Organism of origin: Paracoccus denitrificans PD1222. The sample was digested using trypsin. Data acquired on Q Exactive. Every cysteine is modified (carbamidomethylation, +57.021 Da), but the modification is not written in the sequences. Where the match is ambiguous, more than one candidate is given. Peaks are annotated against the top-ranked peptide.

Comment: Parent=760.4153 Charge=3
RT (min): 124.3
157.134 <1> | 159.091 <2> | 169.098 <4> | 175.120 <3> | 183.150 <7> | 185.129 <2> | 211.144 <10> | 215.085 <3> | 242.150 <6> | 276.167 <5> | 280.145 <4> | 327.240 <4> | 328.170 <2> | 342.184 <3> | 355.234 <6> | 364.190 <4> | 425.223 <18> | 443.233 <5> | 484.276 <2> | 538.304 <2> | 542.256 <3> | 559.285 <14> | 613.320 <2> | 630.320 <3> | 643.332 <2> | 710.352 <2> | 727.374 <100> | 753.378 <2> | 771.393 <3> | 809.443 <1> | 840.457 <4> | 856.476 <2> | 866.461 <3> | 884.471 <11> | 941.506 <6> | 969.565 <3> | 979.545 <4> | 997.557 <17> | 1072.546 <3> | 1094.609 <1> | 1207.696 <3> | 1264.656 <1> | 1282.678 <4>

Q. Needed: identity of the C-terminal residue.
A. Arginine (R)

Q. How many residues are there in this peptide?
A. 22 residues long.

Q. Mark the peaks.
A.
727.374	y7
997.557	b10
559.285	y5
884.471	b9
211.144	internal IP
183.150	internal IP-CO
941.506	y9
355.234	b4
242.150	b3
276.167	y2
443.233	internal PLMT
364.190	y7(2+)
840.457	y8
979.545	b10-H2O
169.098	internal PA
327.240	a4
1282.678	y12
280.145	y5(2+)
1207.696	b12
630.320	y6
342.184	internal PLM
542.256	y5-NH3
866.461	b9-H2O
1072.546	y10
175.120	y1
969.565	a10
185.129	b2
710.352	y7-NH3
856.476	a9
1094.609	b11
809.443	b8-H2O
157.134	a2

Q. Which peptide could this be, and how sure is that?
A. IAGLLEETGIPLMTLPAPGETR - 99%